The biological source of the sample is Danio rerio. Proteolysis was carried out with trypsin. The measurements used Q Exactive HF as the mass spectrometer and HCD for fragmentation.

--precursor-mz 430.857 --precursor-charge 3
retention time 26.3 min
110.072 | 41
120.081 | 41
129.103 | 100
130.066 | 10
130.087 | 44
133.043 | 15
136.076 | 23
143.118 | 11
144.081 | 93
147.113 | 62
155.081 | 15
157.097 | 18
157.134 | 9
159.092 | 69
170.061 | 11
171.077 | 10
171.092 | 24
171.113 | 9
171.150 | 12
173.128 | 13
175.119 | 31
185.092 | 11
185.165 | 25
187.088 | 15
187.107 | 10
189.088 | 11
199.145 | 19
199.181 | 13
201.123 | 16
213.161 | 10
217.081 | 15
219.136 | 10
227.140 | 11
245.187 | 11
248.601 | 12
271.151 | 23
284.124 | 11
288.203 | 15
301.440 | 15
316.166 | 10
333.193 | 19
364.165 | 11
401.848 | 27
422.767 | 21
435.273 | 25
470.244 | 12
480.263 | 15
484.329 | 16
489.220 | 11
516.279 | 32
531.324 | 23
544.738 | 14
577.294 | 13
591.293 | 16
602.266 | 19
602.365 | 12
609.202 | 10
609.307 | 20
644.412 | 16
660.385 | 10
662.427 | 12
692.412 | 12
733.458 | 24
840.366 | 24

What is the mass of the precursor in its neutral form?
By the relation M = (m/z − 1.00728) × 3, M is 1289.549 Da.

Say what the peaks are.
147.113 y1, 333.193 y2, 480.263 y3, 609.307 y4, 840.366 y6, 489.220 y7++, 602.266 y9++, 401.848 y9+++, 185.092 b2, 129.103 y1-H2O, 130.087 y1-NH3, 316.166 y2-NH3, 591.293 y4-H2O, 544.738 y8-H2O++, 157.097 a2, 364.165 int(PEH), 110.072 immonium H, 120.081 immonium F, 133.043 immonium C(cam), 159.092 immonium W

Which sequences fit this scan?
SPEHC[+57.0215]AEFWK
Chance of being right: 0.99